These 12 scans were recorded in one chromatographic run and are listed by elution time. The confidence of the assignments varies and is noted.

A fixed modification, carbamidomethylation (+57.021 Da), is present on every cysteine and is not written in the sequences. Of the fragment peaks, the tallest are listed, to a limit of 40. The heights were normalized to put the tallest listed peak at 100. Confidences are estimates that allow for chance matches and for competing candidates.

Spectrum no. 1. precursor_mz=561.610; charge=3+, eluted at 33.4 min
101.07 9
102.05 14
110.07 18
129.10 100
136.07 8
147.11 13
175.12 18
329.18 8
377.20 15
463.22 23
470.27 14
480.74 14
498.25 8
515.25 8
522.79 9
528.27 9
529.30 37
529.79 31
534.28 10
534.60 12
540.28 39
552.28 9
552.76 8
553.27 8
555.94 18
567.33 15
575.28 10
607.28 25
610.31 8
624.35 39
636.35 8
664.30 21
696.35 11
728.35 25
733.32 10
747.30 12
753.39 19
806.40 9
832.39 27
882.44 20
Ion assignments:
y1 +R 175.12
y5 624.35
y6 +E 753.39
y6^2 377.20
y7 +E 882.44
y8^2 +M[+15.9949] 515.25
y10^2 +PS 607.28
y11^2 +N 664.30
y12^2 +K 728.35
y14^2 +GV 806.40
b5 470.27
b6 +P 567.33
y10-CH4SO^2 575.28
y12-CH4SO^2 696.35
b7-H2O 636.35
a2 101.07
p-CH4SO^3 540.28
p-NH3^3 555.94
immonium E 102.05
immonium Y 136.07
Candidates, best first:
- AGVKNPSM[+15.9949]EEGTYKR: 99%
Formula: C70H115N21O25S

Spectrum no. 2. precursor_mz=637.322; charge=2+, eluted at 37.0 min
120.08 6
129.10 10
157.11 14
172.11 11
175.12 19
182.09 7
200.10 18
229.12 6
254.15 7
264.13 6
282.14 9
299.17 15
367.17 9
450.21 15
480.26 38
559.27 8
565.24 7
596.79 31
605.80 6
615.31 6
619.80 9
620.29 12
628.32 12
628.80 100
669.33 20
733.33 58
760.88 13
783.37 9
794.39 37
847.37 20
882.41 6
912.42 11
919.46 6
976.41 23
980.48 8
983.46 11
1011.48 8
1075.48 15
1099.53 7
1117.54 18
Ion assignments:
y1 +R 175.12
y4 +ASF 480.26
y9 980.48
y10 +H 1117.54
y10^2 559.27
b7 794.39
b10 +ASF 1099.53
y1-H2O 157.11
p-H2O^2 628.32
immonium F 120.08
Candidates, best first:
- RHGLNTDASFR: 90%
Formula: C53H84N20O17
Likely also present: QAVENPADGAM[+15.9949]R/2 at m/z 637.79, with b2 200.10, b3 299.17, y4 450.21, y5 565.24, y7 733.33, y8 847.37, y9 976.41, y10 1075.48

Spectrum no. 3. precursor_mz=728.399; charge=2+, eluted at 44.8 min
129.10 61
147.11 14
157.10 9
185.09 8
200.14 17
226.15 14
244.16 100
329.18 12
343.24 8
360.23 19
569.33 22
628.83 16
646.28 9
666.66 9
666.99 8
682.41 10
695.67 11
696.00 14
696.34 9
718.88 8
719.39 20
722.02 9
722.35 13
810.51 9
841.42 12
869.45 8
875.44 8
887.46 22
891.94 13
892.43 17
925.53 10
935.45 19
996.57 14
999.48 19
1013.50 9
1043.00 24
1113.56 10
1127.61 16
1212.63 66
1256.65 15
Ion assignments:
y1 +K 147.11
y2 +P 244.16
y3 +V 343.24
y5 +PE 569.33
y6 +L 682.41
y7 +K 810.51
y8 +D 925.53
y9 +A 996.57
y10 +M 1127.61
y11 +E 1256.65
y11^2 628.83
b2 +AK 200.14
b3 +E 329.18
b6 +MAD 646.28
b8 +KL 887.46
b10 +PE 1113.56
b11 +V 1212.63
y1-H2O 129.10
y2-H2O 226.15
b8-H2O 869.45
p-H2O^2 719.39
Candidates, best first:
- AKEMADKLPEVPK: 99%
Formula: C64H110N16O20S

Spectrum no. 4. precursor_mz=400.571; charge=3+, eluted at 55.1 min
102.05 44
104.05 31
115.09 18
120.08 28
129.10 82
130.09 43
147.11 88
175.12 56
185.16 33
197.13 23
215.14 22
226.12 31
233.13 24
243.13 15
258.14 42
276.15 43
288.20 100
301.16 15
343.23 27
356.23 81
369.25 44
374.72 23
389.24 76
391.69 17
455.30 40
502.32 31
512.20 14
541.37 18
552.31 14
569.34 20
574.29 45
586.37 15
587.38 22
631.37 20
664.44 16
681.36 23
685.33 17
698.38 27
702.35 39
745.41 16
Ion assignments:
y1 +K 147.11
y2 +E 276.15
y3 +L 389.24
y4 +L 502.32
y5 +E 631.37
y6 +N 745.41
b4 356.23
b5 +V 455.30
b6 +N 569.34
b7 +E 698.38
y1-H2O 129.10
y1-NH3 130.09
y2-H2O 258.14
b6-NH3 552.31
b7-NH3 681.36
EL-CO internal 215.14
EL internal 243.13
immonium E 102.05
Candidates, best first:
- KGLGVNELLEK: 99%
Formula: C53H94N14O17 | Protein's organism: Bacteroides intestinalis

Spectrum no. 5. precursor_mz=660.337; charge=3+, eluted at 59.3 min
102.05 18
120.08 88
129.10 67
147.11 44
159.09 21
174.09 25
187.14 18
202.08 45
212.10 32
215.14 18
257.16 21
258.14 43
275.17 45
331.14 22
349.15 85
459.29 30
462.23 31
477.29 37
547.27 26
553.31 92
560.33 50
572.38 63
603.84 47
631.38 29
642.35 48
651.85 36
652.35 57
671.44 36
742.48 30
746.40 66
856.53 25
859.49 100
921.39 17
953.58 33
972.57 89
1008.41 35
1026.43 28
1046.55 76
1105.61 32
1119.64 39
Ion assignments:
y1 +K 147.11
y4 +LQA 459.29
y5 +I 572.38
y6 +V 671.44
y7 +A 742.48
y8 +N 856.53
y9 +P 953.58
y9^2 477.29
b9 1026.43
y1-H2O 129.10
b8-H2O 921.39
b9-H2O 1008.41
a1 102.05
immonium W 159.09
Candidates, best first:
- EAWGHTQESPNAVILQAK: 60%
- EAWGHTQESPNAVILAQK: 30%
Likely also present: NSFLLDKIDQK/2 at m/z 660.86, with b2 202.08, y2 275.17, b3 349.15, b4 462.23, y5 631.38, y6 746.40, y7 859.49, y8 972.57, b9 1046.55, y9 1119.64

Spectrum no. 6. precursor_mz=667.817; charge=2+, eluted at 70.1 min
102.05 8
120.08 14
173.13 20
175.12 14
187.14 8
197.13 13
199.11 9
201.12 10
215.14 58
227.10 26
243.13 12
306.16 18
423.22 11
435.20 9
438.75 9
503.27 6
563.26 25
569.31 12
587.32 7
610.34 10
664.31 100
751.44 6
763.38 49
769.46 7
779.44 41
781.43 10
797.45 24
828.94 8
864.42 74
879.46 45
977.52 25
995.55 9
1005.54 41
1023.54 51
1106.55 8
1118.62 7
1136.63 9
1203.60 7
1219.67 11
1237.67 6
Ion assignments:
immonium E 102.05
immonium F 120.08
Candidates, best first:
- FAEYSQFDLSK: 60%
Likely also present: ELTSRPLPEITVTQEMR/3 at m/z 667.35, with y1 175.12, b2 243.13, y2 306.16, y3 435.20, y4 563.26, b5 587.32, y5 664.31, y6 763.38, b7 797.45, y7 864.42, b9 1023.54, y9 1106.55, b10 1136.63, y10 1203.60, b11 1237.67

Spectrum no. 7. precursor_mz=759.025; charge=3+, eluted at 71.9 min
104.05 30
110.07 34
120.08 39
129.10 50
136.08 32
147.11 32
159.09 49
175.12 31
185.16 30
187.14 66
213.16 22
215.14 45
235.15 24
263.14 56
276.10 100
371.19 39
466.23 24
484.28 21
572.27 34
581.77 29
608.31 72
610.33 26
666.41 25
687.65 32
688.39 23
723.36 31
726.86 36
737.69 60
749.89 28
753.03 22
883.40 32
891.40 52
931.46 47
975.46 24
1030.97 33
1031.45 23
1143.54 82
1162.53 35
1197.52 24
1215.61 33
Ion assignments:
y1 +R 175.12
y18^2 1030.97
y18^3 687.65
b2 +TL 215.14
b16^2 883.40
a2 187.14
p-CH4SO^3 737.69
p-H2O^3 753.03
immonium M 104.05
immonium H 110.07
immonium F 120.08
Candidates, best first:
- TLASHALCIFGDHQDVM[+15.9949]STR: 60%

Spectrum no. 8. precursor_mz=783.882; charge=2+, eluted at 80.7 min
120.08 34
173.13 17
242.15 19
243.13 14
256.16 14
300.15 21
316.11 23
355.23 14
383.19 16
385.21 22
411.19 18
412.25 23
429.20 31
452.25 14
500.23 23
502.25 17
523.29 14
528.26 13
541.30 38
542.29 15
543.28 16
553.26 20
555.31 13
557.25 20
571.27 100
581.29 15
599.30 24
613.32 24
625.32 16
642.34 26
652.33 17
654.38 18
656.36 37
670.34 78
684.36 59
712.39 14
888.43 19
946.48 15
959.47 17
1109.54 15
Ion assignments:
y8 946.48
y9 +Y 1109.54
y6-NH3 684.36
a2 173.13
Candidates, best first:
- TVEQYMNLIDNAR: 60%

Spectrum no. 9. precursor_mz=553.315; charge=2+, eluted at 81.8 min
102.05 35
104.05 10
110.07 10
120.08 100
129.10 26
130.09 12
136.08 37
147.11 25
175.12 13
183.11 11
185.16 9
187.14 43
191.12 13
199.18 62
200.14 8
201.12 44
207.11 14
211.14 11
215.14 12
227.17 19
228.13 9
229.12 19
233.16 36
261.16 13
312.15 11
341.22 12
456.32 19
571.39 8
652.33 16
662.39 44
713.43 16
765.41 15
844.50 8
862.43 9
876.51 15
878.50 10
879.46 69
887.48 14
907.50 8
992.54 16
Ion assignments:
y1 +K 147.11
y5 652.33
y6 +I 765.41
y7 +N 879.46
y8 +L 992.54
b2 +LL 227.17
b3 +N 341.22
y1-H2O 129.10
y1-NH3 130.09
y7-NH3 862.43
a2 199.18
immonium Y 136.08
Candidates, best first:
- LLNINDYLK: 98%
Formula: C51H84N12O15

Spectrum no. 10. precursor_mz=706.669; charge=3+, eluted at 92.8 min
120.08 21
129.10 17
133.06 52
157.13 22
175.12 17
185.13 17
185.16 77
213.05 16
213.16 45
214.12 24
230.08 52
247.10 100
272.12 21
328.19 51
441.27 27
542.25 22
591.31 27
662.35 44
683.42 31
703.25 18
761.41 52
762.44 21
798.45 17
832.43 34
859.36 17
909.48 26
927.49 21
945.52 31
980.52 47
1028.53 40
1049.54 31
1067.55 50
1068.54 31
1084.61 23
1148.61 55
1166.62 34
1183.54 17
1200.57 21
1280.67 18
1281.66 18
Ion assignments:
y1 +R 175.12
y5 591.31
y6 +A 662.35
y7 +V 761.41
b5 542.25
Candidates, best first:
- EGQQVPEMTDEIVASISER: 90%
Formula: C87H144N24O35S | Protein's organism: Bacteroides intestinalis
Likely also present: VLDLIAHM[+15.9949]ASVNN/2 at m/z 706.86, with y1 133.06, b2 213.16, y2 247.10, b3 328.19, b4 441.27, y8 859.36, b8 909.48, b9 980.52, b10 1067.55, b11 1166.62, y11 1200.57, b12 1280.67

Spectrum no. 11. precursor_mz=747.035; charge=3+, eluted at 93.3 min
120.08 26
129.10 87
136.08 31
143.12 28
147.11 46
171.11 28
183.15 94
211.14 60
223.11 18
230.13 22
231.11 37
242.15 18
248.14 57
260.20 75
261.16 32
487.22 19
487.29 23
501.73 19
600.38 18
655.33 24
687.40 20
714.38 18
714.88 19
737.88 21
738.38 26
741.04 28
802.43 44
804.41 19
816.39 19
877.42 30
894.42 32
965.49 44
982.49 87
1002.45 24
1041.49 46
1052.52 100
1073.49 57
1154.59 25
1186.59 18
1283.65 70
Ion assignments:
y1 +K 147.11
y2 +L 260.20
y7 687.40
y8 +D 802.43
y9 +Y 965.49
y10 +S 1052.52
b7 816.39
b9 +AD 1002.45
b9^2 501.73
b10 +A 1073.49
y1-H2O 129.10
AVA internal 242.15
immonium Y 136.08
Candidates, best first:
- MKAEEQVADAISYDDAVAALK selected as M+1: 90%
Formula: C96H156N24O35S

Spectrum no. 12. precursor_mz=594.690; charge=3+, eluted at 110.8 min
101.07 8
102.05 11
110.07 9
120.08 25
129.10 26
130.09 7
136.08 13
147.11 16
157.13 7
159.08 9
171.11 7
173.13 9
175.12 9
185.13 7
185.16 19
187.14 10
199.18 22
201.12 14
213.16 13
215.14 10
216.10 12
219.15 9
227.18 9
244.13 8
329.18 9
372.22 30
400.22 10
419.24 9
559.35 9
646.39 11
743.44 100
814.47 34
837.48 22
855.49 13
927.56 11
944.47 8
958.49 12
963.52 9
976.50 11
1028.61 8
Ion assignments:
y1 +R 175.12
y5 559.35
y6 +S 646.39
y7 +P 743.44
y7^2 372.22
y8 +A 814.47
y9 +I 927.56
y10 +T 1028.61
b2 +TG 159.08
b3 +G 216.10
b4 +L 329.18
b5 +A 400.22
b10 855.49
b10-H2O 837.48
LA-CO internal 157.13
GL internal 171.11
LA internal 185.13
LT-CO internal 187.14
IL-CO internal 199.18
LT internal 215.14
IL internal 227.18
Candidates, best first:
- TGGLALAGLTIAPSTILGR: 99%
Formula: C79H140N22O24

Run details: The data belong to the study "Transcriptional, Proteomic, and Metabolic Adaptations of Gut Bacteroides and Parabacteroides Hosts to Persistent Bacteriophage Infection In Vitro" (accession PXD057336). The proteins were cleaved with trypsin. Instrument: Orbitrap Exploris 480; fragmentation: HCD.